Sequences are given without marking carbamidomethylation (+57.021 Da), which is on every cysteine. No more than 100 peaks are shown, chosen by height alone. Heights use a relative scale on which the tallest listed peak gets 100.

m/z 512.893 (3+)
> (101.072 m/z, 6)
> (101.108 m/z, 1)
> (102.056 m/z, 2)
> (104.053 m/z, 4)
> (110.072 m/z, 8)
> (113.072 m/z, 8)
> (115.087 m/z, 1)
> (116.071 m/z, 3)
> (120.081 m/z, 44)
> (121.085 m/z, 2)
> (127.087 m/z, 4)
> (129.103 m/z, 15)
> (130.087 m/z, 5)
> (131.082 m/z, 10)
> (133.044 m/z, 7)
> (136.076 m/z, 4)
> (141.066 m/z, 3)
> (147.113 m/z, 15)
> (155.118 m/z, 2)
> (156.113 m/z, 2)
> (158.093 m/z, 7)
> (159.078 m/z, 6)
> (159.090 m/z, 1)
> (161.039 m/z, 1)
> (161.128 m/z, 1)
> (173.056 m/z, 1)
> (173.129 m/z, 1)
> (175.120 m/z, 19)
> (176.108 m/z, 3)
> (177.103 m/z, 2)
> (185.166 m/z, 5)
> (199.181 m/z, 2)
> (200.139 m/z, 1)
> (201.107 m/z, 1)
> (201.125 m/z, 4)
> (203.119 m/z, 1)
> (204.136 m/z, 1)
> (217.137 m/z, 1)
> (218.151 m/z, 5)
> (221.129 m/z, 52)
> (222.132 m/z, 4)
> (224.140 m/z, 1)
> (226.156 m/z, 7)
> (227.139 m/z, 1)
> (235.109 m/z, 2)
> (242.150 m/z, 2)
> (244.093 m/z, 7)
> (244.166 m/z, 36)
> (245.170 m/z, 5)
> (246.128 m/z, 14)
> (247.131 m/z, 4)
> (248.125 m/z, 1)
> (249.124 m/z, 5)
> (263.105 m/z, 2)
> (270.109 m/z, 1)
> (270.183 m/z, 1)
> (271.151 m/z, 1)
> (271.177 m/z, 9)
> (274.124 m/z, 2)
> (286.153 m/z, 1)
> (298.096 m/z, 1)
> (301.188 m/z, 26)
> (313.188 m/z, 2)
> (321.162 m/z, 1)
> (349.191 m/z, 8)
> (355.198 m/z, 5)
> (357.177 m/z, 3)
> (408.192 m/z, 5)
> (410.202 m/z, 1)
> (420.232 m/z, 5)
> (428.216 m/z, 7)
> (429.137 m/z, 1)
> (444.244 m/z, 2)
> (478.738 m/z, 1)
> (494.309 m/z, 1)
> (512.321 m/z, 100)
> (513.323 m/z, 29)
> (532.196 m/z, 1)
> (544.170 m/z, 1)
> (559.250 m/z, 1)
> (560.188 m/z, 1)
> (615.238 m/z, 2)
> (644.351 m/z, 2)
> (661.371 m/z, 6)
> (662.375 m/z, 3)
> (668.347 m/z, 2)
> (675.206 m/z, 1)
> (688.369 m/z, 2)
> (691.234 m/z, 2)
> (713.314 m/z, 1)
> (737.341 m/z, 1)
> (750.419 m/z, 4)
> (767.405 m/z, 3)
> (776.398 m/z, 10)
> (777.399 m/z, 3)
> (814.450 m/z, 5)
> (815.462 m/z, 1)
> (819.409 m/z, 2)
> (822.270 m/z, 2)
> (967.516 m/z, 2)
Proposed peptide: GTFDCHMMIAEPK
Confidence in the match: 99%
Molecular formula: C65H101N17O20S3 | Theoretical neutral mass: 1535.6571 Da | Cleavages seen: 7 of 12 | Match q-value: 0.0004 | From protein: Ribulose-phosphate 3-epimerase (NCU00519, Q7SCL8) | Protein positions: 71-83 | Protein's organism: Neurospora crassa | Precursor neutral mass: 1535.657 Da | Stretches of unproven order: G1-T2, F3-C5, M8-I9, A10-E11
Ions assigned: [(147.113, "y1"), (244.166, "y2"), (444.244, "y4"), (688.369, "y6"), (819.409, "y7"), (410.202, "y7(2+)"), (478.738, "y8(2+)"), (159.078, "b2"), (129.103, "y1-H2O"), (130.087, "y1-NH3"), (226.156, "y2-H2O"), (227.139, "y2-NH3"), (355.198, "y3-H2O"), (141.066, "b2-H2O"), (131.082, "a2"), (429.137, "int. CHM"), (560.188, "int. FDCH"), (101.108, "imm K"), (102.056, "imm E"), (104.053, "imm M"), (110.072, "imm H"), (120.081, "imm F"), (133.044, "imm C(cam)"), (121.085, "imm F 13C"), (245.170, "y2 13C")]

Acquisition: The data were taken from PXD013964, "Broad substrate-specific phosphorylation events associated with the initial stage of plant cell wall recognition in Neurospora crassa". Biological source: Neurospora crassa. Sample conditions: strain: FGSC 2489; genotype: wild type; medium: Vogel's salts, pre-grown on 2% sucrose; treatment: cellobiose; dose: 0.5%; time: 2 minute. The digesting enzyme was trypsin. Spectra from Q Exactive.